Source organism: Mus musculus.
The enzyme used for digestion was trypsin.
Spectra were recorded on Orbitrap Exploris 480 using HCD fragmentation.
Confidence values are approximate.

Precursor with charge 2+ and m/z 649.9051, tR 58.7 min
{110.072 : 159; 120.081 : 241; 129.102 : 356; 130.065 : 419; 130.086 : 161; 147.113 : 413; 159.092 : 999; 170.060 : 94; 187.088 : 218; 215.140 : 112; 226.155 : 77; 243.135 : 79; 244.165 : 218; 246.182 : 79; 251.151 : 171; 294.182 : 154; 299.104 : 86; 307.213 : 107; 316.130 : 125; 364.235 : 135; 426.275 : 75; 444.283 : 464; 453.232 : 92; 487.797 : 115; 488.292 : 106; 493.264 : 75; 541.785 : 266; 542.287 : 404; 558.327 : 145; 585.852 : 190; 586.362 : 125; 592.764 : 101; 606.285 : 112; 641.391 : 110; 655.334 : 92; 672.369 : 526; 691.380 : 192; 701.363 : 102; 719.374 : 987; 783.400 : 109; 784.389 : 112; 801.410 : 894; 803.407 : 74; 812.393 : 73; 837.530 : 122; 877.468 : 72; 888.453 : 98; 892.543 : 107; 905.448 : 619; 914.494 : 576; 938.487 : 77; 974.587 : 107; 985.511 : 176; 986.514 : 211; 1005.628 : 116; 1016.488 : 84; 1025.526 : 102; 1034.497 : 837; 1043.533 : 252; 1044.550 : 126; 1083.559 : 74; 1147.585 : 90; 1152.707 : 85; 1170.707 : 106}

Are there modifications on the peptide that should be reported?
Modifications to report: none.

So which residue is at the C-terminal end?
Lysine [K].

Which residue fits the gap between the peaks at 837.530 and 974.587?
That is a gap of 137.057, so it matches histidine (H) (residue mass 137.059).

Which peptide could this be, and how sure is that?
KPVHGLIFLFK (99%)

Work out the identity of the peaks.
immonium H = 110.072, immonium F = 120.081, y(1)-H2O+ = 129.102, y(1)-NH3+ = 130.086, y(1)+ = 147.113, b(2)+ = 226.155, b(5)-H2O++ = 251.151, y(2)+ = 294.182, b(3)-H2O+ = 307.213, b(7)-H2O++ = 364.235, y(8)++ = 487.797, y(10)++ = 585.852, precursor-NH3++ = 641.391, y(7)+ = 837.530, b(8)+ = 892.543, y(8)+ = 974.587, b(9)+ = 1005.628, b(10)+ = 1152.707, y(10)+ = 1170.707

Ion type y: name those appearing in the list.
y1, y2, y7, y8 and y10.

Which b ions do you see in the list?
b2, b8, b9 and b10.

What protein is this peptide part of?
Ubiquitin carboxyl-terminal hydrolase isozyme L5 (Uchl5, Q9WUP7), residues 47 to 57.